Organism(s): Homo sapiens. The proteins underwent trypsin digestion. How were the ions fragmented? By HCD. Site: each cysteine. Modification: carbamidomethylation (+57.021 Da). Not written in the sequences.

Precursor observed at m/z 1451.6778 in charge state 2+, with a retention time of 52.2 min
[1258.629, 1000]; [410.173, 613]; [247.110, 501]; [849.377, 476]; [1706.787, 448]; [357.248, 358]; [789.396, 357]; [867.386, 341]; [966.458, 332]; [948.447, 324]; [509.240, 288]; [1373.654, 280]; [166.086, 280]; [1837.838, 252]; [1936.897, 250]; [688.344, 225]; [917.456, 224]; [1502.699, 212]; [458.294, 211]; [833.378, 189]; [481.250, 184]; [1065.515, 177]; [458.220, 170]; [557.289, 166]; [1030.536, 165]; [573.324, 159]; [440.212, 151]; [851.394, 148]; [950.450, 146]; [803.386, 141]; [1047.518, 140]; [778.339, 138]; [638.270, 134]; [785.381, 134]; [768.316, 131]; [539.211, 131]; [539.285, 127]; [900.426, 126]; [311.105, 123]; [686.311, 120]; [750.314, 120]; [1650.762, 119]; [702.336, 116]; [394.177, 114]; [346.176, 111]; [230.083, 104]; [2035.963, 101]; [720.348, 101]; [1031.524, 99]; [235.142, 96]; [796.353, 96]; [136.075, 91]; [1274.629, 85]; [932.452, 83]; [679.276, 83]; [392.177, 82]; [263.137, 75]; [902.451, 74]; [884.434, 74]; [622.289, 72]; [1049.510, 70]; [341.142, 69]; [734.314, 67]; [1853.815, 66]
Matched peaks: y3 +PIK = 357.248, y4 +T = 458.294, y5 +D = 573.324, y6 +D = 688.344, y7 +T = 789.396, y8 +Q = 917.456, y9 +L = 1030.536, y11 +PM = 1258.629, y12 +D = 1373.654, y13 +E = 1502.699, y15 +GF = 1706.787, y16 +M = 1837.838, y17 +V = 1936.897, y18 +V = 2035.963, b2 +VM[Oxidation] = 247.110, b3 +Y = 410.173, b4 +V = 509.240, b7 +EGT = 796.353, b8 +A = 867.386, b9 +V = 966.458, b10 +V = 1065.515, y8-17 = 900.426, b3-64 = 346.176, b7-18 = 778.339, b8-64 = 803.386, b8-18 = 849.377, b9-18 = 948.447, b10-18 = 1047.518, internal YV-28 = 235.142, internal YV = 263.137, internal M[Oxidation]Y = 311.105, internal YVE = 392.177, internal LQTD = 458.220, internal M[Oxidation]YVE = 539.211, internal PMLQTD = 686.311, Imm-Y = 136.075
Shortlist:
1. VM[Oxidation]YVEGTAVVMGFEDPMLQTDDTPIK - very strong
Elemental formula: C127H200N28O43S3 | Calculated monoisotopic mass: 2901.3486 Da | Bond coverage: 18 of 25 | Protein: Ubiquitin carboxyl-terminal hydrolase MINDY-3 (MINDY3, Q9H8M7) | Protein positions: 397-422 | Protein's organism: Homo sapiens | Precursor neutral mass: 2901.341 Da | Order not shown by the fragments: V1-M2, E5-T7, G12-F13, P16-M17, P24-K26